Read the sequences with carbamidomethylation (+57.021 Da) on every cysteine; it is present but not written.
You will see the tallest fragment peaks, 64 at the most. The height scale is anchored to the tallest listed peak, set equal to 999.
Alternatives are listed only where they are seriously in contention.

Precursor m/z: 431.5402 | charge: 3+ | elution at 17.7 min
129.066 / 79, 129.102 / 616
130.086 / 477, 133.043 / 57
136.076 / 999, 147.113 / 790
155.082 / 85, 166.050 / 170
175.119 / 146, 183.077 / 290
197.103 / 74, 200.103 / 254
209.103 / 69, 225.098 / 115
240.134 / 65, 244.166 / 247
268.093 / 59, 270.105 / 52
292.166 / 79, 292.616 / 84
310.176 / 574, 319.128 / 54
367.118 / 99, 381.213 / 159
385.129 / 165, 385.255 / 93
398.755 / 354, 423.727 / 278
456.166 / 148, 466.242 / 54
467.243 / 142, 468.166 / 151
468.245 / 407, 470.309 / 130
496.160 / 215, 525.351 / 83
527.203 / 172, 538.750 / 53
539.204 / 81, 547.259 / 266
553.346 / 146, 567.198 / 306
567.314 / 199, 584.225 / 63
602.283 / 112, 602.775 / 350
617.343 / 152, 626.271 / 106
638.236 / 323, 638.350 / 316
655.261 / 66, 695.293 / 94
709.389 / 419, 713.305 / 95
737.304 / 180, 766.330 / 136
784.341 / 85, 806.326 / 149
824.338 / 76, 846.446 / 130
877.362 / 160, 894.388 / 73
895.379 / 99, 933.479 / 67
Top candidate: AQCSHAAVSAYK
Confidence: 0.99
Competing matches: none close
Modified residues: only the fixed ones; Elemental formula: C54H85N17O18S; Precursor error: +0.7 ppm; Share of listed intensity explained: 71%; Cleavages seen: 10 of 11; Source protein: Peptidyl-tRNA hydrolase 2, mitochondrial (PTRH2, Q9Y3E5); Order not shown by the fragments: A1-Q2
Marked peaks:
| m/z | ion |
|---|---|
| 147.113 | y1 |
| 310.176 | y2 |
| 381.213 | y3 |
| 468.245 | y4 |
| 567.314 | y5 |
| 638.350 | y6 |
| 709.389 | y7 |
| 846.446 | y8 |
| 423.727 | y8++ |
| 933.479 | y9 |
| 467.243 | y9++ |
| 547.259 | y10++ |
| 200.103 | b2 |
| 584.225 | b5 |
| 292.616 | b5++ |
| 655.261 | b6 |
| 129.102 | y1-H2O |
| 130.086 | y1-NH3 |
| 292.166 | y2-H2O |
| 538.750 | y10-NH3++ |
| 602.283 | y11-H2O++ |
| 602.775 | y11-NH3++ |
| 183.077 | b2-NH3 |
| 567.198 | b5-NH3 |
| 638.236 | b6-NH3 |
| 319.128 | b6-H2O++ |
| 894.388 | b9-H2O |
| 895.379 | b9-NH3 |
| 197.103 | int. SH-CO |
| 209.103 | int. HA |
| 225.098 | int. SH |
| 367.118 | int. CSH-H2O |
| 385.129 | int. CSH |
| 456.166 | int. CSHA |
| 133.043 | imm(C(cam)) |
| 136.076 | imm(Y) |

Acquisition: Biological source: Homo sapiens. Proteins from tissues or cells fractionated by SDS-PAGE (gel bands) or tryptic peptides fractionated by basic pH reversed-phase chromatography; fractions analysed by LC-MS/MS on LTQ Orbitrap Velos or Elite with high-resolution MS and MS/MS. The sample: clinical group: histologically normal; time: fetal; material: gut; extract: basic reversed-phase peptide fractionation; method: basic reversed-phase fractionation, LTQ Orbitrap Elite; fraction: 22. The experiment used HCD for fragmentation.